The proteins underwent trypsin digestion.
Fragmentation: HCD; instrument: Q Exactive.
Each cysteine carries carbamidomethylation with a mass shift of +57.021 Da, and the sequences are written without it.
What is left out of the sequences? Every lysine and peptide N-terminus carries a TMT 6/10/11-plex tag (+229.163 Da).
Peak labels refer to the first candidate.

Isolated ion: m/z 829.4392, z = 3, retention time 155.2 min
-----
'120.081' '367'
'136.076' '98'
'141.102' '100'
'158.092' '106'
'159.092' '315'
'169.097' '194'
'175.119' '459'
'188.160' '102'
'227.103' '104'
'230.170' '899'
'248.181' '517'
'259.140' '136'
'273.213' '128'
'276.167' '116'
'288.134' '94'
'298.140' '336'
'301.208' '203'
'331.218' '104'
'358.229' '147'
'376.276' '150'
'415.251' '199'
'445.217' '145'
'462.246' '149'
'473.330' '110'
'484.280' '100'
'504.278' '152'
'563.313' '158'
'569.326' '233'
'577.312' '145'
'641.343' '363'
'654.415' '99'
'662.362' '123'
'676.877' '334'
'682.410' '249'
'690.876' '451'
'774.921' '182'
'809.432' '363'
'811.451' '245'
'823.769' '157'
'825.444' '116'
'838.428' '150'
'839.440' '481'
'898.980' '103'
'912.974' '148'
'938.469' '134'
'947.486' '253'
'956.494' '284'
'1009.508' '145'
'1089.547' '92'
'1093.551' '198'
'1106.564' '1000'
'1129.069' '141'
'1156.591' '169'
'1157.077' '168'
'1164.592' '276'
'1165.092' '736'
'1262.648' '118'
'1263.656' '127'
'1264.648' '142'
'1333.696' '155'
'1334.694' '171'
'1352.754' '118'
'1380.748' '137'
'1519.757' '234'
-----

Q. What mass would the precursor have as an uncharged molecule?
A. By the relation M = (m/z − 1.00728) × 3, M is 2485.296 Da.

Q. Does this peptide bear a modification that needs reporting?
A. No, none to report.

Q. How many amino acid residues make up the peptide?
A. A total of 22 residues.

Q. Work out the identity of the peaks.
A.
m/z 120.081: imm. F
m/z 141.102: internal-PA-CO
m/z 158.092: y1-NH3
m/z 159.092: imm. W
m/z 169.097: internal-PA
m/z 175.119: y1
m/z 230.170: whole tag
m/z 259.140: y2-NH3
m/z 273.213: a1
m/z 276.167: y2
m/z 288.134: internal-WT
m/z 298.140: internal-PAE
m/z 301.208: b1
m/z 358.229: b2
m/z 415.251: b3
m/z 445.217: y3-NH3
m/z 462.246: y3
m/z 484.280: b8++
m/z 504.278: b9-NH3++
m/z 569.326: b5
m/z 577.312: b10++
m/z 641.343: b12++
m/z 654.415: a6
m/z 662.362: y5
m/z 682.410: b6
m/z 690.876: b13++
m/z 774.921: b15++
m/z 809.432: y6
m/z 811.451: b7
m/z 823.769: prec-NH3+++
m/z 838.428: y15++
m/z 839.440: b16++
m/z 912.974: b17++
m/z 938.469: y7
m/z 947.486: b18-H2O++
m/z 956.494: b18++
m/z 1009.508: y8
m/z 1089.547: y9-NH3
m/z 1093.551: y21++
m/z 1106.564: y9
m/z 1156.591: b21++
m/z 1262.648: y11
m/z 1263.656: b12-H2O
m/z 1264.648: b12-NH3
m/z 1333.696: y12
m/z 1334.694: y12 iso1
m/z 1352.754: a13
m/z 1380.748: b13
m/z 1519.757: y14

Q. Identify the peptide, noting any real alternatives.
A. AGGPGLERGEAGVPAEFSIWTR
Confidence in the match: very strong, 99%
Lower-ranked matches: none found

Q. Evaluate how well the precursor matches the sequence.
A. Computed m/z 829.4378, giving +1.7 ppm error.

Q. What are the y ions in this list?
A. y1, y2, y3, y5, y6, y7, y8, y9, y11, y12, y14, y15 and y21.